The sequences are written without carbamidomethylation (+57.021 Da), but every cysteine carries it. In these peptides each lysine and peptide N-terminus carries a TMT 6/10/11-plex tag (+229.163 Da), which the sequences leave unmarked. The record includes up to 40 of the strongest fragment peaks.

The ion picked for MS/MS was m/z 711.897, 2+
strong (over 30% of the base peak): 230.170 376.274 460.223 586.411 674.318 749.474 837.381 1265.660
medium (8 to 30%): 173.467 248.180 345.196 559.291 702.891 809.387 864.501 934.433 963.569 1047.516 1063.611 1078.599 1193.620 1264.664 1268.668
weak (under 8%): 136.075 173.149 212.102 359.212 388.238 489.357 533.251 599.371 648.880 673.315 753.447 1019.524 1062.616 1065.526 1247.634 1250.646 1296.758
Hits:
1. DDVDYPIK | 0.99
Formula: C59[13C]8H105N11[15N]2O20 | Theoretical neutral mass: 1421.7808 Da | Intensity explained: 71% | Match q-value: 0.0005 | Protein match: Pyruvate kinase (CTHT_0017880, G0S2N6) | Protein's organism: Chaetomium thermophilum | Neutral mass: 1421.779 Da | Stretches of unproven order: none
Matched peaks: imm Y 136.075, tag ion 230.170, b1 345.196, y1 376.274, b2 460.223, y2 489.357, b3 559.291, y3 586.411, b4 674.318, prec-H2O++ 702.891, y4 749.474, a5 809.387, b5 837.381, y5 864.501, b6 934.433, y6 963.569, a7 1019.524, b7 1047.516, y7 1078.599

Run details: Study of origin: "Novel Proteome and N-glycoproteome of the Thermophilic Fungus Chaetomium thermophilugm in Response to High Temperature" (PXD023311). The sample was prepared from Thermochaetoides thermophila. The sample: strain: CGMCC 3.17990; material: mycelium; medium: CCM medium; time: 3 days growth; temperature: 30, 50 and 55 °C mixed in one TMT set; fraction: 5. Digestion enzyme: trypsin. Spectra were acquired by HCD fragmentation; the instrument was Q Exactive Plus.